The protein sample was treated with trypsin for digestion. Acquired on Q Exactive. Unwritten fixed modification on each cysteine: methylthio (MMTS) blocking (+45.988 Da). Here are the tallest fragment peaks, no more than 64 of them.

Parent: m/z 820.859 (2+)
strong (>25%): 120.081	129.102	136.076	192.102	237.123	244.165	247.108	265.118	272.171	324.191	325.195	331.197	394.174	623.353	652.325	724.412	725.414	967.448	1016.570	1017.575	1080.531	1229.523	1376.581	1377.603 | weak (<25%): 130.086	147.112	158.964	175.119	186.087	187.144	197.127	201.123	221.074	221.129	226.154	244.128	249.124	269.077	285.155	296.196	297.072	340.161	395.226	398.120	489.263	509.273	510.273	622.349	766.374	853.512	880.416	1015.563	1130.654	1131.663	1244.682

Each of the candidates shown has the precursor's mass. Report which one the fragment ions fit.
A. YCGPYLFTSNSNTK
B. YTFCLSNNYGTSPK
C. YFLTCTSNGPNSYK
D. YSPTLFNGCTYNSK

B.

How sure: secure, 99%
Marked peaks: y1 147.112, y2 244.165, y3 331.197, y5 489.263, y6 652.325, y7 766.374, y8 880.416, y9 967.448, y10 1080.531, y11 1229.523, y12 1376.581, b2 265.118, y1-H2O 129.102, y1-NH3 130.086, y2-H2O 226.154, b2-H2O 247.108, b3-H2O 394.174, a2 237.123, internal-LS 201.123, internal-TF-CO 221.129, internal-TF 249.124, internal-FC-CO 269.077, internal-FC 297.072, internal-TFC 398.120, F immonium 120.081, Y immonium 136.076